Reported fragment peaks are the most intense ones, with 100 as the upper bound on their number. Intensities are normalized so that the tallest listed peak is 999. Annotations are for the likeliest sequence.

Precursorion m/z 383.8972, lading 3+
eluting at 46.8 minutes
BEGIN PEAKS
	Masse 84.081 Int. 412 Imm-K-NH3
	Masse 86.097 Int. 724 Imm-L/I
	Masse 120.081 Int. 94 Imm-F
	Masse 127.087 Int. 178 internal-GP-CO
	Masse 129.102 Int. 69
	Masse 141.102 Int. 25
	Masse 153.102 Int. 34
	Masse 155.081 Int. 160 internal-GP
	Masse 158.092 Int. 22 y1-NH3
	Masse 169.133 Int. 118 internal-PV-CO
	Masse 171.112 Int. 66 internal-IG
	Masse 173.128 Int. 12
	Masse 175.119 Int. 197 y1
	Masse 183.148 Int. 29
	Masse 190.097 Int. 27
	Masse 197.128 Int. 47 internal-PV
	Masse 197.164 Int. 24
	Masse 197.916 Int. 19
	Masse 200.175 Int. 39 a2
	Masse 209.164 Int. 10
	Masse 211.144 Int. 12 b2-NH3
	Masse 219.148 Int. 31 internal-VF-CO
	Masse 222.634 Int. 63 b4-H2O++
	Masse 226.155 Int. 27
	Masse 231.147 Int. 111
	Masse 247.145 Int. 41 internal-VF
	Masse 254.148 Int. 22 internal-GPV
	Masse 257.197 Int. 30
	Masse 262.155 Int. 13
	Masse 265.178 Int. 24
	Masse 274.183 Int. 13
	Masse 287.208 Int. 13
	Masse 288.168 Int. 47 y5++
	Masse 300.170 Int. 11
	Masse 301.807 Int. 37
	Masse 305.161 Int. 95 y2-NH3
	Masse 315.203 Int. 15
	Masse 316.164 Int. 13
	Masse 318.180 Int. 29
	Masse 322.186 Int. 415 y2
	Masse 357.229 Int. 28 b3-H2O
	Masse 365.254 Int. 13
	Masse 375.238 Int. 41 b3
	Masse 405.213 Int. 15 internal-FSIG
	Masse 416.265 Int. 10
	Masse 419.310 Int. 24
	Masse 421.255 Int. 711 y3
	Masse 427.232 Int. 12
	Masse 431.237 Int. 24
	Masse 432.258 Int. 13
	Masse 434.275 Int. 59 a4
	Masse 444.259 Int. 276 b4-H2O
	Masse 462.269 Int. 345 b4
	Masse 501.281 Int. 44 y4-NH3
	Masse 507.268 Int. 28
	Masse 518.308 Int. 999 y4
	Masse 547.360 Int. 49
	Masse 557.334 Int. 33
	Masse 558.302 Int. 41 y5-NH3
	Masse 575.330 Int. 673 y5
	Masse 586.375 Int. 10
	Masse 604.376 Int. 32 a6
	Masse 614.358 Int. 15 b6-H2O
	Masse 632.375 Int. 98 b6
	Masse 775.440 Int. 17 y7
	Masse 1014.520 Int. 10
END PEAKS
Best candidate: KVFSIGPVFR - 99%
Modified residues: none
Elemental formula: C56H88N14O12
Calculated monoisotopic mass: 1148.6706 Da
Intensity explained: 88%
Cleavages seen: 7 of 9
Source protein: Aspartate--tRNA ligase, cytoplasmic (SMACR_00193, A0A8S9A0Y6)
Location: 342-351
Residues the ladder does not order: K1-F3

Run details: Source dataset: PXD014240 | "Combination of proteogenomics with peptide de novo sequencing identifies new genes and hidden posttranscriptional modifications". Organism: Sordaria macrospora. Recorded for this sample: strain: R19027 (wild type); genotype: wild type; genome: PRJNA391581; material: mycelium; time: 7 days; medium: BMM liquid medium; method: trypsin digestion, pH 8. Enzymatic digestion was performed using trypsin.